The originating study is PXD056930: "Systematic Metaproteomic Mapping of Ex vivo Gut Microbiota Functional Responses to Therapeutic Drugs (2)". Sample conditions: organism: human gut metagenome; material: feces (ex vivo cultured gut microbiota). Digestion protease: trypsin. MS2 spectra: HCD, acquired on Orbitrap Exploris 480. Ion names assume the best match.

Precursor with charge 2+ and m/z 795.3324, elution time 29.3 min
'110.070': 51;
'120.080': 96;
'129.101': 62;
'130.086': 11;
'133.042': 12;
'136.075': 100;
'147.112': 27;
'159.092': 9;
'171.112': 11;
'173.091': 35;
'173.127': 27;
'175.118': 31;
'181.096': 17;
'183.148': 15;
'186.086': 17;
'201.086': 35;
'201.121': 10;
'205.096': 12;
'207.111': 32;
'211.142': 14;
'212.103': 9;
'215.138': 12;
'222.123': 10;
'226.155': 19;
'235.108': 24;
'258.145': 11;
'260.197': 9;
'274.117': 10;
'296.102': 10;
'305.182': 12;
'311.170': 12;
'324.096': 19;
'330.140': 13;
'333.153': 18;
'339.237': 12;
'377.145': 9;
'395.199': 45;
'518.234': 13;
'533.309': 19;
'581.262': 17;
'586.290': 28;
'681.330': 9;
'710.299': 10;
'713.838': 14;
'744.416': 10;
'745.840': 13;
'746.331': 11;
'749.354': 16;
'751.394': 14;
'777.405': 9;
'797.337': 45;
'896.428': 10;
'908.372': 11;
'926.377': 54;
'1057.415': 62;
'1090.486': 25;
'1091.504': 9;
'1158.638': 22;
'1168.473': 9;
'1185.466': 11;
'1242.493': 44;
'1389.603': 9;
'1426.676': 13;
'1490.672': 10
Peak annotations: {"175.118": "y1 +R", "395.199": "y3 +GY", "581.262": "y5 +AD", "710.299": "y6 +E", "797.337": "y7 +S", "926.377": "y8 +E", "1057.415": "y9 +M", "1185.466": "y10 +Q", "1242.493": "y11 +G", "201.086": "b2 +EA", "908.372": "y8-H2O", "330.140": "b3-H2O", "173.091": "a2", "186.086": "internal-GQ", "205.096": "internal-FG", "333.153": "internal-FGQ", "120.080": "immonium F", "136.075": "immonium Y"}
Putative IDs:
* EAFGQMESEADGYR, very strong, 99%
Theoretical neutral mass: 1588.6464 Da | Cleavages seen: 10 of 13 | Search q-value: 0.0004 | Neutral mass: 1588.650 Da | Order not shown by the fragments: E1-A2, A10-D11, G12-Y13